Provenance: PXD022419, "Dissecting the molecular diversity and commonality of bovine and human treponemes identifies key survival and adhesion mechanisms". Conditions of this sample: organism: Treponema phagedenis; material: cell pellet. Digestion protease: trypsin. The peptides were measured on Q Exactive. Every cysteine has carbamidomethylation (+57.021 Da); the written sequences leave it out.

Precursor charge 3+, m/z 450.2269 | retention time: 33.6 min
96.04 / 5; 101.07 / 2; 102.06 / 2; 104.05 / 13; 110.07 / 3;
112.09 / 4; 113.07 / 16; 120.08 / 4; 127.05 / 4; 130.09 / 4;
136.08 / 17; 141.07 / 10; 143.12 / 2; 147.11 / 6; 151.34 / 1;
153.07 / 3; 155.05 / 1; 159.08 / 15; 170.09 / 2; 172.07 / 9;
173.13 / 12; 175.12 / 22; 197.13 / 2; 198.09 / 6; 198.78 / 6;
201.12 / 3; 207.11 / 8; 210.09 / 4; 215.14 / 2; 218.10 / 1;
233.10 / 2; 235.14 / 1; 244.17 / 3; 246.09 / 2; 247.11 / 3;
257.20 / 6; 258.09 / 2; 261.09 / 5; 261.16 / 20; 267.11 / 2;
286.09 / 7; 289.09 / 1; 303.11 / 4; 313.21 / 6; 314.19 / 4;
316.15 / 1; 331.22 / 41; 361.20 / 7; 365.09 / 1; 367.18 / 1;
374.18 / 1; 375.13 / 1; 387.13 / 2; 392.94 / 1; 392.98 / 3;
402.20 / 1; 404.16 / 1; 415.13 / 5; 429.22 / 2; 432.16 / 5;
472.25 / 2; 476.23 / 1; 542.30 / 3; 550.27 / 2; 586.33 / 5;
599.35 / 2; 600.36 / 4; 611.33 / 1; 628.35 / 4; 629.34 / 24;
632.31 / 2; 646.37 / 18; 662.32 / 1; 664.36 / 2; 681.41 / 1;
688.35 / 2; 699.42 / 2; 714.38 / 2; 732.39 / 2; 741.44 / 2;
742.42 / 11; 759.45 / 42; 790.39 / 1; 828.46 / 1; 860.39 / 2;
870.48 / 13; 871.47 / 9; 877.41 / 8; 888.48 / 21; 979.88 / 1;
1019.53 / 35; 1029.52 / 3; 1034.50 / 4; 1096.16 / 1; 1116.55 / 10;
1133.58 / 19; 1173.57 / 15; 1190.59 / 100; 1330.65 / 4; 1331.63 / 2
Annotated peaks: 175.12 is y1, 331.22 is y2, 646.37 is y5, 759.45 is y6, 1019.53 is y8, 1133.58 is y9, 1190.59 is y10, 159.08 is b2, 313.21 is y2-H2O, 314.19 is y2-NH3, 429.22 is y3-NH3, 542.30 is y4-NH3, 628.35 is y5-H2O, 629.34 is y5-NH3, 741.44 is y6-H2O, 742.42 is y6-NH3, 870.48 is y7-H2O, 871.47 is y7-NH3, 1116.55 is y9-NH3, 1173.57 is y10-NH3, 141.07 is b2-H2O, 198.09 is b3-H2O, 172.07 is internal GN, 173.13 is internal IS-CO, 201.12 is internal IS, 218.10 is internal NM-CO, 233.10 is internal ME-CO, 246.09 is internal NM, 261.09 is internal ME, 303.11 is internal GNM, 316.15 is internal SLD, 374.18 is internal MEI, 375.13 is internal NME, 404.16 is internal TGNM, 432.16 is internal GNME, 472.25 is internal SLDR, 102.06 is immonium E, 104.05 is immonium M, 112.09 is immonium R-NH3
Match: GTGNMEISLDRR - 99%
Modified residues: none; Intensity explained: 67%; Bonds covered: 7 of 11; Order taken from the database: G1-T2, M5-E6, S8-D10